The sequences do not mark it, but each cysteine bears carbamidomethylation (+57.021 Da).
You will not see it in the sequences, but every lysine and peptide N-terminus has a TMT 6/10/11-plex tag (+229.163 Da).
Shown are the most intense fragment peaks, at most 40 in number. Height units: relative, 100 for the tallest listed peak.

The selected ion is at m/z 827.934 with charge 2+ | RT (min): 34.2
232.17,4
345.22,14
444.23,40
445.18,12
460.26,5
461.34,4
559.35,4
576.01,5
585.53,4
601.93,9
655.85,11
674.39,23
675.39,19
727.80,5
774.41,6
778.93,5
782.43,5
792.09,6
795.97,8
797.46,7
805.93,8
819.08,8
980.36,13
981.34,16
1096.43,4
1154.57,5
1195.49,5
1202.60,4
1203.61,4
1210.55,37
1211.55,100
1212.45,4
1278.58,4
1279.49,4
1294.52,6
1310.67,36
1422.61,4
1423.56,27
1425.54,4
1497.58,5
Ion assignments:
345.22 → b1
444.23 → y4
445.18 → y4 isotope
655.85 → y14++
774.41 → y8
819.08 → parent-H2O++
1154.57 → b10
1195.49 → y13-H2O
1211.55 → b11
1212.45 → b11 isotope
1310.67 → y14
Proposed sequence: DPPSAALSGEGATPR
How sure: fairly high, 90%
Formula: C67[13C]4H116N19[15N]O25 | Matched intensity: 49% | Backbone bonds with an ion: 4 of 14 | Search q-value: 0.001 | From protein: Period circadian protein homolog 1 (PER1, O15534) | Taxon: Homo sapiens

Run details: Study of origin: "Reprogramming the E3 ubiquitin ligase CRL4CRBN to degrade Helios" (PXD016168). Source species: Homo sapiens. The sample: run type: fraction series; strain: Jurkat; material: cells; health: T-cell acute lymphoblastic leukemia cell line; time: 4 hours; tmt channels: vehicle (DMSO) x3, ALV1 1 µM, ALV2 1 µM; fraction: 10. Digestion protease: trypsin. Instrument used: Orbitrap Fusion Lumos. Fragmentation used: CID. MS2 resolution: low (0.5 m/z tolerance).